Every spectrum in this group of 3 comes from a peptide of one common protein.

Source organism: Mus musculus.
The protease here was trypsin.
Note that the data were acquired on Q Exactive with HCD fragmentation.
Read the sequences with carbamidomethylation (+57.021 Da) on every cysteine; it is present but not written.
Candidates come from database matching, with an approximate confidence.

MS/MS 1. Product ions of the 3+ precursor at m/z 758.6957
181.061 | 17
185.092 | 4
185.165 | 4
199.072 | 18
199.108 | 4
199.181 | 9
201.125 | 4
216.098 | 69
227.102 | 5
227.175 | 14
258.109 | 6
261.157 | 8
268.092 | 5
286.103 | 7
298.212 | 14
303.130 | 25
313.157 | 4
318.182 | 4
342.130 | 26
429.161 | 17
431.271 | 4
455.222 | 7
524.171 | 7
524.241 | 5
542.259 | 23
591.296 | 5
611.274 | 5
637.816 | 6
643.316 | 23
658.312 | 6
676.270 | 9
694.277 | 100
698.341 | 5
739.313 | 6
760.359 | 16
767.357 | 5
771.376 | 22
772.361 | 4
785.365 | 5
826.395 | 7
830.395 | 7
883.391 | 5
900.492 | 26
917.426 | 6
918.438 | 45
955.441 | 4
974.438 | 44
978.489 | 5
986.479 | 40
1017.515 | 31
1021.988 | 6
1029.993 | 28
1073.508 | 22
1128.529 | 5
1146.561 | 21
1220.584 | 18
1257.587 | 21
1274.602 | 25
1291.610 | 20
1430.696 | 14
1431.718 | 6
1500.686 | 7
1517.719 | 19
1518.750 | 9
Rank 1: SQSPEDLSGVQEVFQTSGHNK
Reliability: very high
Peak labels: 185.092: internal SP; 199.072: b2-NH3; 199.108: internal PE-CO; 201.125: internal LS; 216.098: b2; 227.102: internal PE; 258.109: internal QE; 261.157: y2; 286.103: b3-NH3; 303.130: b3; 313.157: y6-H2O^2; 342.130: internal PED; 429.161: internal SPED; 542.259: y5; 637.816: y11^2; 643.316: y6; 739.313: b7-H2O; 771.376: y7; 883.391: b9-H2O; 918.438: y8; 986.479: y18^2; 1017.515: y9; 1029.993: y19^2; 1128.529: b11; 1146.561: y10; 1257.587: y11-NH3; 1274.602: y11; 1430.696: y13; 1500.686: y14-NH3; 1517.719: y14

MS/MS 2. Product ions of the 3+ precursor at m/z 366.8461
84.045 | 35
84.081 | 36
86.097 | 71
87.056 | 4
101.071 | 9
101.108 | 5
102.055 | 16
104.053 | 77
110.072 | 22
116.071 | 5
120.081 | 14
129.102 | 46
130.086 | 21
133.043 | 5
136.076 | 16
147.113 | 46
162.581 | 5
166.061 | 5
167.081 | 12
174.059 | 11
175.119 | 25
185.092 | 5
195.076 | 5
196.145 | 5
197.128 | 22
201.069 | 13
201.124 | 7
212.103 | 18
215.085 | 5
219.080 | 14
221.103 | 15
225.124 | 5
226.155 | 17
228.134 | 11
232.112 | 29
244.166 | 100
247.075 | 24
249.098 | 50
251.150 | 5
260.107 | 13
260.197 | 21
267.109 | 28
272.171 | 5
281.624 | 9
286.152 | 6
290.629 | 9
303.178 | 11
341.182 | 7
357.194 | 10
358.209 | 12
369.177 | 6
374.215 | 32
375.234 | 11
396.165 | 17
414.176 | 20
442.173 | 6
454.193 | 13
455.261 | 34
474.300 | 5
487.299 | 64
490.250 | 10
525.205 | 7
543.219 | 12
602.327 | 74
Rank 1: EHFETPNPK
Reliability: very high
Peak labels: 84.045: immonium E-H2O; 84.081: immonium K-NH3; 87.056: immonium N; 101.108: immonium K; 102.055: a1; 110.072: immonium H; 120.081: immonium F; 129.102: y1-H2O; 130.086: y1-NH3; 147.113: y1; 226.155: y2-H2O; 228.134: y4^2; 244.166: y2; 249.098: b2-H2O; 267.109: b2; 341.182: y3-NH3; 358.209: y3; 396.165: b3-H2O; 414.176: b3; 455.261: y4; 525.205: b4-H2O; 543.219: b4

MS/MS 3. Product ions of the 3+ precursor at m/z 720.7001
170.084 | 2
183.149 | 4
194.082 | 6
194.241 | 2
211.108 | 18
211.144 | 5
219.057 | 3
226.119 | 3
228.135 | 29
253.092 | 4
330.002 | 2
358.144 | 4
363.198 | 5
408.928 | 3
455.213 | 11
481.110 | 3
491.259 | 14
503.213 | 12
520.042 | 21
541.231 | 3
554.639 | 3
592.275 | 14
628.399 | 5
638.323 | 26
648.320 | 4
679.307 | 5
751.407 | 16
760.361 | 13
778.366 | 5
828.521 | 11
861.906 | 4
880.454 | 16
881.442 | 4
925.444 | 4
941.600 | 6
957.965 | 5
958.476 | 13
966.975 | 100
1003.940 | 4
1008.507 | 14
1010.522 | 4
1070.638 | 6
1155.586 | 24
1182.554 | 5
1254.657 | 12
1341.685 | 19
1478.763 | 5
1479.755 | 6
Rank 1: VQPLEDHSVFQELFQTSR
Reliability: very high
Peak labels: 183.149: internal PL-CO; 211.108: b2-NH3; 211.144: internal PL; 226.119: internal QP; 228.135: b2; 253.092: internal DH; 363.198: y3; 455.213: internal PLED; 491.259: y4; 592.275: internal PLEDH; 638.323: y5; 679.307: internal PLEDHS; 751.407: y6; 861.906: y14^2; 880.454: y7; 957.965: y16-H2O^2; 958.476: y16-NH3^2; 966.975: y16^2; 1008.507: y8; 1155.586: y9; 1254.657: y10; 1341.685: y11; 1478.763: y12; 1479.755: y12 iso1

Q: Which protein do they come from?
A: Proliferation marker protein Ki-67 (Mki67, E9PVX6).